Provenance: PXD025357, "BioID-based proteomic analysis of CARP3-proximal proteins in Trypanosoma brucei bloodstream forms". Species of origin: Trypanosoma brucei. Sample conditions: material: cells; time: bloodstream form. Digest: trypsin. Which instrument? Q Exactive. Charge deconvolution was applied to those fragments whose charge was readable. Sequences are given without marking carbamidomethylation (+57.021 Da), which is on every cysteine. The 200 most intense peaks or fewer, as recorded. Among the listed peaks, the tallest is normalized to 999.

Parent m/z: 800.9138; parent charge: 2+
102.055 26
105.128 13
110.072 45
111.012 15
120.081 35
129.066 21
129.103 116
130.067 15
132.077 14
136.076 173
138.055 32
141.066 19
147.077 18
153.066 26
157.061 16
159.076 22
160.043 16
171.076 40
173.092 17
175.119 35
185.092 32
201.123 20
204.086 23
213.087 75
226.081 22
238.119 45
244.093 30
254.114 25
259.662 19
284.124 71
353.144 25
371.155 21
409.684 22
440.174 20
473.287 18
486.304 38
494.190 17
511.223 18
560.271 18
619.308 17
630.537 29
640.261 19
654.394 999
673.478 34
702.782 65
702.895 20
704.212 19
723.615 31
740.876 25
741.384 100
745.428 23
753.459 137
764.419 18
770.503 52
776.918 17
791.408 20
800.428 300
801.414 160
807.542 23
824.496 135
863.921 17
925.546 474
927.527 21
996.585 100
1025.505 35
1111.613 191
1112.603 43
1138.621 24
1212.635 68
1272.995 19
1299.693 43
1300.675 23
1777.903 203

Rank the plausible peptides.
ETASTN[+0.9840]ATAVPAPITR - 99%

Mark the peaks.
| m/z | ion |
|---|---|
| 102.06 | a(1) |
| 141.07 | int(AS-H2O) |
| 159.08 | int(AS) |
| 173.09 | int(TA) |
| 175.12 | y(1) |
| 213.09 | b(2)-H2O |
| 284.12 | b(3)-H2O |
| 371.16 | b(4)-H2O |
| 486.30 | y(4) |
| 654.39 | y(6) |
| 753.46 | y(7) |
| 824.50 | y(8) |
| 925.55 | y(9) |
| 996.59 | y(10) |
| 1111.61 | y(11) |
| 1299.69 | y(13) |

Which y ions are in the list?
y1, y4, y6, y7, y8, y9, y10, y11 and y13.

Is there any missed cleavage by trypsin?
Zero missed sites.